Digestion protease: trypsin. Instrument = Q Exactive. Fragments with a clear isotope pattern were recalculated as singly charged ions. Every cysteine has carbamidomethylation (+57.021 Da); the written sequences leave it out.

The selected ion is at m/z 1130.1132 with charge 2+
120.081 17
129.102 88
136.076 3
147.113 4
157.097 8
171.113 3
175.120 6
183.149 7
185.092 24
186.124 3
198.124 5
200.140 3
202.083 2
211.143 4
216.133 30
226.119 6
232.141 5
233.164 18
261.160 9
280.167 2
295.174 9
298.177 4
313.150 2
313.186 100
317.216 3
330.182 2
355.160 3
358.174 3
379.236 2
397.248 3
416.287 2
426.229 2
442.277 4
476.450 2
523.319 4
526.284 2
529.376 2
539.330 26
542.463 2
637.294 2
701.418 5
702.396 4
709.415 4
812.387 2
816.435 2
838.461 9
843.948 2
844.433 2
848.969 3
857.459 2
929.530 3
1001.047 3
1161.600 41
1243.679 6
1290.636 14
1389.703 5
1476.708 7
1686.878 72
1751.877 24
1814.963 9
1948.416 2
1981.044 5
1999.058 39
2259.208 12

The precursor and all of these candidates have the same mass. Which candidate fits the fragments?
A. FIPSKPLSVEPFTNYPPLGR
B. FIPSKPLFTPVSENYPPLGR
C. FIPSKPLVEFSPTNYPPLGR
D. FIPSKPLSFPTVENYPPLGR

Selected: A, FIPSKPLSVEPFTNYPPLGR. Matched ions (b and y): 14 for A, 11 for B, 11 for C and 12 for D.

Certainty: 0.99
What each peak is: 120.081 (imm(F)), 136.076 (imm(Y)), 175.120 (y1), 232.141 (y2), 233.164 (a2), 261.160 (b2), 280.167 (int. IPS-H2O), 295.174 (int. PSK-H2O), 298.177 (int. IPS), 313.186 (int. PSK), 358.174 (int. YPP), 442.277 (y4), 523.319 (int. PSKPL), 526.284 (int. PLSVE), 539.330 (y5), 702.396 (y6), 816.435 (y7), 843.948 (y15^2), 1161.600 (y10), 1290.636 (y11), 1389.703 (y12), 1686.878 (y15), 1814.963 (y16), 1981.044 (y18-H2O), 1999.058 (y18), 2259.208 (prec)